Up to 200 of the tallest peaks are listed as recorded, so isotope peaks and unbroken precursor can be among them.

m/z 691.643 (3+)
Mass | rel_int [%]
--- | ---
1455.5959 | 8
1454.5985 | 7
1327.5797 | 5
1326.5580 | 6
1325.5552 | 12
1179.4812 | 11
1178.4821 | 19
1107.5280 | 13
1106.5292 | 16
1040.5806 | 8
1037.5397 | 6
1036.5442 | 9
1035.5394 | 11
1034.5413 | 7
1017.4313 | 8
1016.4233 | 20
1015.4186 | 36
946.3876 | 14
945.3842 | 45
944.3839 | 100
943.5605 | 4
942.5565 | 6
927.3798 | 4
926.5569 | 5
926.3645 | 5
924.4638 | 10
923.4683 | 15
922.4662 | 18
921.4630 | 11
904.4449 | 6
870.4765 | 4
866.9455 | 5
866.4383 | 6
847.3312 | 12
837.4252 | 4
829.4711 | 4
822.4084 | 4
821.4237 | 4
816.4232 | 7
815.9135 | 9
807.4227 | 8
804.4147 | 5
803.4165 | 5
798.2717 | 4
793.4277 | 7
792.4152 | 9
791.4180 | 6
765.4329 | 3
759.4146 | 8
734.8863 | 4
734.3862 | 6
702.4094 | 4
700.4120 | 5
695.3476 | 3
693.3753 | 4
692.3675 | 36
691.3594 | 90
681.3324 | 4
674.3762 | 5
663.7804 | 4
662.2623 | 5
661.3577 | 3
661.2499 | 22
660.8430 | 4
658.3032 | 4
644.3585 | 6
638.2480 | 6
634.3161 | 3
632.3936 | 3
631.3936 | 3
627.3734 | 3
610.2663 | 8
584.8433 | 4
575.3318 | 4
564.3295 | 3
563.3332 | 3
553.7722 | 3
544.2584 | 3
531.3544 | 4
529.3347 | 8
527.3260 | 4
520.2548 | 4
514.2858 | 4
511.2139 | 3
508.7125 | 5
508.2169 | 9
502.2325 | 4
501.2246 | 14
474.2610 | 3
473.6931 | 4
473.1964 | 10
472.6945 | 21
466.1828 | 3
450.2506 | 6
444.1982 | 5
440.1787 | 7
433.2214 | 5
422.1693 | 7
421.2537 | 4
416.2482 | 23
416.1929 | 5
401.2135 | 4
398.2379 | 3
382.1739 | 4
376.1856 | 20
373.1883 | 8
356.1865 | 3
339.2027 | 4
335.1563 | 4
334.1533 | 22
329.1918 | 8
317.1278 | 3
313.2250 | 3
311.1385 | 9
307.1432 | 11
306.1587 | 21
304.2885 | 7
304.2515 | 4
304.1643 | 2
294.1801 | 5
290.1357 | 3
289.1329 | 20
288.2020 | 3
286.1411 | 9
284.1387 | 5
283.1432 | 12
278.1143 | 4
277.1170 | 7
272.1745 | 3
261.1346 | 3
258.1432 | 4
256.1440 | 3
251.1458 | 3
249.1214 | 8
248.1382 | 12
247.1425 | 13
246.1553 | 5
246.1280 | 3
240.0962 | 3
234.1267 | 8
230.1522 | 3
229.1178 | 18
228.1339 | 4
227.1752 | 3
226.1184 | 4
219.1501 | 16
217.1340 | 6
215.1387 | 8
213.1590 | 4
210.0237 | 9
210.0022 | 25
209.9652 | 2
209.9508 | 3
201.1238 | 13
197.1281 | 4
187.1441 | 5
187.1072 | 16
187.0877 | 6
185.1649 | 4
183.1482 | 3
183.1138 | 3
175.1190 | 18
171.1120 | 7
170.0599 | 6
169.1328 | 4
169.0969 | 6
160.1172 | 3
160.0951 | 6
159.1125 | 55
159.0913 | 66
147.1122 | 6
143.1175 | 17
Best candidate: SVWFVEFYAPWC[Carbamidomethyl]GHC[Carbamidomethyl]K 99%
PTMs: carbamidomethylation on C12 and carbamidomethylation on C15
Molecular formula: C99H129N23O23S2
Theoretical neutral mass: 2071.9073 Da
Bond coverage: 14 of 15
Species: Toxoplasma gondii
Neutral mass: 2071.907 Da
Peak labels: 147.1122: y1, 307.1432: y2, 444.1982: y3, 501.2246: y4, 661.2499: y5, 847.3312: y6, 944.3839: y7, 472.6945: y7++, 1015.4186: y8, 508.2169: y8++, 1178.4821: y9, 1325.5552: y10, 1454.5985: y11, 187.1072: b2, 373.1883: b3, 520.2548: b4, 289.1329: y2-H2O, 169.0969: b2-H2O, 159.1125: a2, 376.1856: int. FVE, 382.1739: int. FYA, 422.1693: int. EFY-H2O, 433.2214: int. VWF, 440.1787: int. EFY, 511.2139: int. EFYA, 638.2480: int. PWC[Carbamidomethyl]GH, 159.0913: immonium W, 160.0951: immonium W iso1, 160.1172: a2 iso1, 290.1357: y2-H2O iso1, 473.1964: y7++ iso1, 502.2325: y4 iso1, 945.3842: y7 iso1, 946.3876: y7 iso2, 1016.4233: y8 iso1, 1017.4313: y8 iso2, 1179.4812: y9 iso1, 1326.5580: y10 iso1, 1455.5959: y11 iso1
Likely also present: GIDVQQVSLVINYDLPATK (3+, m/z 691.71): 171.1120: b2, 286.1411: b3, 416.2482: y4, 529.3347: y5, 644.3585: y6, 807.4227: y7, 921.4630: y8

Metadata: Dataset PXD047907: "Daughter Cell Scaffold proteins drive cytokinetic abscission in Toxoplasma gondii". Sample organism: Toxoplasma gondii GT1. The study characterises Daughter Cell Scaffold proteins (DCS1, DCS2, PP2A-B2/DCS3) needed for cytokinetic abscission in Toxoplasma gondii tachyzoites. HA-tagged auxin-degradable strains and the parental Tir1 strain were used in anti-HA co-immunoprecipitations, with input and bound fractions analysed by mass spectrometry to find interacting partners. Experimental condition: material: tachyzoites. Digestion of the proteins employed trypsin. Acquired on Q Exactive.